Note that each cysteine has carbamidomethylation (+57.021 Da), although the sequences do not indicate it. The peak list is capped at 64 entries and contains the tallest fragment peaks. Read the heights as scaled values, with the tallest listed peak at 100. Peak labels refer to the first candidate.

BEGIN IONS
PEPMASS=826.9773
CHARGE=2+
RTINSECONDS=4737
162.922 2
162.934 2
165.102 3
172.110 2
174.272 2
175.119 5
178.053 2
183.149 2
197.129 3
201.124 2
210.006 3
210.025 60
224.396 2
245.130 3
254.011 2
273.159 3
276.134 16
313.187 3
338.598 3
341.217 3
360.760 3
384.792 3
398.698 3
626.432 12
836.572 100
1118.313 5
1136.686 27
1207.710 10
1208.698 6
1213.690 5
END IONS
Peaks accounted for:
175.119,y1
626.432,y5
836.572,y7
1136.686,y10
1207.710,y11
276.134,internal-FQ
Top candidate: AVFQAGQDPLPILKR
Estimated probability: 0.90
Modifications: none
Chemical formula: C76H125N21O20
Calculated mass: 1651.9410 Da
Precursor error: -0.6 ppm
Bonds covered: 5 of 14
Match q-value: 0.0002
Neutral mass: 1651.940 Da

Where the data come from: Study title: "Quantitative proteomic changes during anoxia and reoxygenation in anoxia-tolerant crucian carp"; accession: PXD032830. Tissue lysis, acetone precipitation, reduction and alkylation, trypsin digestion, ZipTip C18 cleanup; nano-LC on a 50 cm PepMap C18 column with a Q Exactive, data-dependent top-10 HCD, label-free quantification. The sample: organism: Carassius carassius. Digestion protease: trypsin. Data were collected on Q Exactive.